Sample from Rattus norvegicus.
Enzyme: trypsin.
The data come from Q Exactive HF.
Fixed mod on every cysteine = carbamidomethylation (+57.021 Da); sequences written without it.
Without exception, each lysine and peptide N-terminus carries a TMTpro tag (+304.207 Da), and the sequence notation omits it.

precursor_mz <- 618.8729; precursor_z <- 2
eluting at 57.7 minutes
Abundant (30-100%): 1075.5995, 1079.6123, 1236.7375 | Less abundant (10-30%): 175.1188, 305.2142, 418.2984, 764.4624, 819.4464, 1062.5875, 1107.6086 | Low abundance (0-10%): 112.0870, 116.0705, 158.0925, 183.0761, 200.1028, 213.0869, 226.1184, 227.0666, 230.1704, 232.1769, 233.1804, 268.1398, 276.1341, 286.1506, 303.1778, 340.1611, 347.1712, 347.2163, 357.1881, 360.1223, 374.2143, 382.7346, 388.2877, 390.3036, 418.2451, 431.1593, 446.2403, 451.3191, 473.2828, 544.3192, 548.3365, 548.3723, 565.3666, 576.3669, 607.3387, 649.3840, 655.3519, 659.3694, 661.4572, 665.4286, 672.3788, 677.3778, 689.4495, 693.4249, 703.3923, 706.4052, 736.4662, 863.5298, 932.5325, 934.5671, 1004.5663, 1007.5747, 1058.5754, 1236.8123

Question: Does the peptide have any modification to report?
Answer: No, nothing to report.

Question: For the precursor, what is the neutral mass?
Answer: 1235.731 Da, where the mass equals 2 times (m/z − 1.00728).

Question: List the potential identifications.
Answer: IFQAVAQR
Match confidence: firm, 99%
Competing matches: none in contention

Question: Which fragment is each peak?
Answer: 175.1188 (y1), 303.1778 (y2), 374.2143 (y3), 473.2828 (y4), 544.3192 (y5), 672.3788 (y6), 819.4464 (y7), 418.2984 (b1), 565.3666 (b2), 693.4249 (b3), 764.4624 (b4), 863.5298 (b5), 934.5671 (b6), 158.0925 (y1-NH3), 286.1506 (y2-NH3), 357.1881 (y3-NH3), 655.3519 (y6-NH3), 390.3036 (a1), 665.4286 (a3), 736.4662 (a4), 1236.7375 (parent), 347.1712 (int FQA), 446.2403 (int FQAV), 112.0870 (imm. R-NH3), 305.2142 (intact tag)

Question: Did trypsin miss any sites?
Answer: No.

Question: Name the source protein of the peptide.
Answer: Long-chain fatty acid transport protein 1 (Slc27a1, P97849), residues 81 to 88.

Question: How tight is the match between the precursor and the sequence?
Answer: The calculated m/z is 618.8728, so the error is +0.1 ppm.